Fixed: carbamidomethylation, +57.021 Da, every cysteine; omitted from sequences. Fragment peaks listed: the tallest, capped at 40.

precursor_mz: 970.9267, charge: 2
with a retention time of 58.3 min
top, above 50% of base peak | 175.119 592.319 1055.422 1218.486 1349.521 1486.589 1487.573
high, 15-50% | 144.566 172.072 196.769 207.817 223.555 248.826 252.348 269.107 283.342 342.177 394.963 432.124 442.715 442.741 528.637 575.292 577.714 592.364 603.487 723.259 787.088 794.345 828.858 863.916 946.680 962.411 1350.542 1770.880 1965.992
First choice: NGIGIHMYTCNTSMADR
Certainty: 99%
Not ruled out: none
Molecular formula: C78H125N25O27S3; Monoisotopic mass: 1939.8339 Da; Matched intensity: 52%; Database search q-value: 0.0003; Protein match: Homogentisate 1,2-dioxygenase (hgd, A0A8C4HIJ2); Species: Dicentrarchus labrax; Measured neutral mass: 1939.839 Da; Order not shown by the fragments: N1-G2, I3-G4, T9-C10, N11-D16
Fragment ions:
172.072	b2
175.119	y1
269.107	int. HM
342.177	b4
575.292	b6-NH3
592.319	b6
794.345	y7
962.411	precursor-NH3++
1055.422	y9
1218.486	y10
1349.521	y11
1486.589	y12

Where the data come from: The material is from Dicentrarchus labrax. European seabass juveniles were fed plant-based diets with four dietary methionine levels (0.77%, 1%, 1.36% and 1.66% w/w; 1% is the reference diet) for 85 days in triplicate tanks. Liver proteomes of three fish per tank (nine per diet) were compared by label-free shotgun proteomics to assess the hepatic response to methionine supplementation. The digesting enzyme was trypsin. Instrument | Q Exactive.